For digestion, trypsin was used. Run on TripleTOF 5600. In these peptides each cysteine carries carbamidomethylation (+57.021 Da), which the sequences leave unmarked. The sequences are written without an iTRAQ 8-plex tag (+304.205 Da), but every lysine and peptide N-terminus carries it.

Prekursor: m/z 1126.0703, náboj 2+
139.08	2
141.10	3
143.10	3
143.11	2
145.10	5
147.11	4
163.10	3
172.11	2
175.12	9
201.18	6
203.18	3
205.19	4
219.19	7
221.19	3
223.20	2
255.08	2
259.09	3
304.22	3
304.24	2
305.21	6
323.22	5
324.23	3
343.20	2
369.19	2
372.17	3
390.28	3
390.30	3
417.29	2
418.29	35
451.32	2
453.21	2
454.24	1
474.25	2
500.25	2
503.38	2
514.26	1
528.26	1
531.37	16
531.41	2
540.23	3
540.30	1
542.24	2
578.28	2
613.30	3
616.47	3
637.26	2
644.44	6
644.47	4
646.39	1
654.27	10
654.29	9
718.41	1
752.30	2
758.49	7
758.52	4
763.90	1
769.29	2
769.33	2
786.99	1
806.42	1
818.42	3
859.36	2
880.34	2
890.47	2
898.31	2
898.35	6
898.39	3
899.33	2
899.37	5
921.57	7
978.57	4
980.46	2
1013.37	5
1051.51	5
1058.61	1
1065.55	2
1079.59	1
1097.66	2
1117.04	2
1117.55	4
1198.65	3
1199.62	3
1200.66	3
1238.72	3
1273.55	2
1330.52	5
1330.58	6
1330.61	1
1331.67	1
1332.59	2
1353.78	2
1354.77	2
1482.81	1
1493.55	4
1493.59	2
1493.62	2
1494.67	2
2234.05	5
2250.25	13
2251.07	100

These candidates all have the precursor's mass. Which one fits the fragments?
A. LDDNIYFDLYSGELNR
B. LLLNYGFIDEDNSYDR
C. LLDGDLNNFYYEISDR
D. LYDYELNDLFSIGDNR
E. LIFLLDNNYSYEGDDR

Selected: B, LLLNYGFIDEDNSYDR.

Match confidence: confident, 99%
Annotated peaks: y1 175.12, y3 453.21, y5 654.29, y7 898.35, y8 1013.37, y10 1273.55, y11 1330.58, y12 1493.62, b1 418.29, b2 531.37, b3 644.47, b5 921.57, b9 1353.78, b10 1482.81, y5-NH3 637.26, y7-H2O 880.34, a1 390.30, a2 503.38, a3 616.47, precursor-H2O++ 1117.04, precursor-NH3++ 1117.55, intact tag 305.21